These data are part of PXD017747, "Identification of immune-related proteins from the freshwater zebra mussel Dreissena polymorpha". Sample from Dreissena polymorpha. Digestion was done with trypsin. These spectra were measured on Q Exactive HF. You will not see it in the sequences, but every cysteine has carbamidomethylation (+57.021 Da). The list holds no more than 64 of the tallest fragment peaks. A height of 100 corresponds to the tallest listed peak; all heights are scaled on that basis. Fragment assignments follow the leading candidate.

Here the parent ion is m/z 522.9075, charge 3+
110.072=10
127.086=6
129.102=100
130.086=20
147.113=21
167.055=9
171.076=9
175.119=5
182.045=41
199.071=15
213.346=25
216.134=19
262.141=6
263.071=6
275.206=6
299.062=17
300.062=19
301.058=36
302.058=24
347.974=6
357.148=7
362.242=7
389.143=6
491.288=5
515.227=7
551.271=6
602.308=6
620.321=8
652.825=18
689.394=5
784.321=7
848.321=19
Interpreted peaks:
147.113	y1
275.206	y2
362.242	y3
491.288	y4
620.321	y5
652.825	y12^2
263.071	b2
389.143	b7^2
848.321	b8
129.102	y1-H2O
130.086	y1-NH3
602.308	y5-H2O
199.071	b2-CH4SO
784.321	b8-CH4SO
Call: DM[+15.9949]AGRDDAVEESKK
Conf.: 0.99
Chemical formula: C61H103N19O27S; Calculated monoisotopic mass: 1565.6992 Da; Precursor mass error: +1.0 ppm; Intensity explained: 48%; Bond coverage: 8 of 13; Organism: Dreissena polymorpha; Precursor neutral mass: 1565.701 Da; Order not fixed by the main ion series: D1-M2, A3-D7